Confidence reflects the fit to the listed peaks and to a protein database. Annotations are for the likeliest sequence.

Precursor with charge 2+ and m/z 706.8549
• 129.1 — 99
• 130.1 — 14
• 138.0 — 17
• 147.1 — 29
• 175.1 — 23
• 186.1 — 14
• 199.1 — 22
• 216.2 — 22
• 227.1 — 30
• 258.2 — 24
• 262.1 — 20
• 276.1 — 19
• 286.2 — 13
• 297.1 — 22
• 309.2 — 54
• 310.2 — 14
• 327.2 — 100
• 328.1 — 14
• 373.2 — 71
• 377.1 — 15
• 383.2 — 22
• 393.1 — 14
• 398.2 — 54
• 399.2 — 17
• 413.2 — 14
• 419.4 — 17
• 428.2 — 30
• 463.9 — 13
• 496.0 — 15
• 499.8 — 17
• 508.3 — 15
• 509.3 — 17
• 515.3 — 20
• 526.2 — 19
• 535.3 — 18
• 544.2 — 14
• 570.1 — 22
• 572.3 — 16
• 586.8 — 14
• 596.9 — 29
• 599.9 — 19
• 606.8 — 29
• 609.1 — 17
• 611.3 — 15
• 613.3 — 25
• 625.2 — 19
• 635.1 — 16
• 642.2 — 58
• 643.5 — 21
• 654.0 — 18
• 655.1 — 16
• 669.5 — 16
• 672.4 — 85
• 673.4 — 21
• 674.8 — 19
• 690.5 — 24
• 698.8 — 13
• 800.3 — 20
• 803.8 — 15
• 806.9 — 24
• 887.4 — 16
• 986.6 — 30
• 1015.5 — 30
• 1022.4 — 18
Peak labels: 147.1 y1 +K, 276.1 y2 +E, 373.2 y3 +P, 672.4 y6 +PTT, 800.3 y7 +K, 887.4 y8 +S, 1015.5 y9 +Q, 199.1 b2 +[Gln->pyro-Glu]-QS, 327.2 b3 +Q, 398.2 b4 +A, 526.2 b5 +Q, 613.3 b6 +S, 129.1 y1-H2O, 258.2 y2-H2O, 309.2 b3-H2O, 509.3 b5-NH3, 1022.4 b10-H2O, 508.3 b5-H2O or y9(2+), 399.2 b4 M+1, 673.4 y6 M+1
Putative IDs:
- [Gln->pyro-Glu]-QSQAQSKPTTPEK (99%)
Modified residues: cyclisation to pyroglutamate on the N-terminus; Monoisotopic mass: 1411.6943 Da; Error: +0.7 ppm; Matched intensity: 47%; Backbone bonds with an ion: 9 of 12; Protein: Brefeldin A-inhibited guanine nucleotide-exchange protein 2 (Arfgef2, A2A5R2); Precursor neutral mass: 1411.695 Da

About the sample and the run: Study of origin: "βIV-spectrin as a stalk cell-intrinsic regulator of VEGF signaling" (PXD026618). The sample was obtained from Mus musculus. Sample details: material: endothelial cells. Measured on Orbitrap Fusion Lumos. Fragment m/z values are accurate only to about 0.5.